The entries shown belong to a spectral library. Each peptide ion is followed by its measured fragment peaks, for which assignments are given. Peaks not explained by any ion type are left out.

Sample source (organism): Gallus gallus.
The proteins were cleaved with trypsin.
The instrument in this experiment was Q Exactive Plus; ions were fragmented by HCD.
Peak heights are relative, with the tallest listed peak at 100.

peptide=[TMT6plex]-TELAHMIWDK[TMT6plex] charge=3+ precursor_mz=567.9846
#1 [110.071,100] "immonium H"
#2 [159.091,3] "immonium W"
#3 [230.169,35] "cleaved tag"
#4 [376.275,59] "y1"
#5 [391.223,40] "b5++"
#6 [456.742,6] "b6++"
#7 [460.258,7] "b2"
#8 [491.301,12] "y2"
#9 [573.339,13] "b3"
#10 [644.380,57] "b4"
#11 [677.379,24] "y3"
#12 [781.438,6] "b5"
#13 [790.461,13] "y4"
Chance of being right: 0.99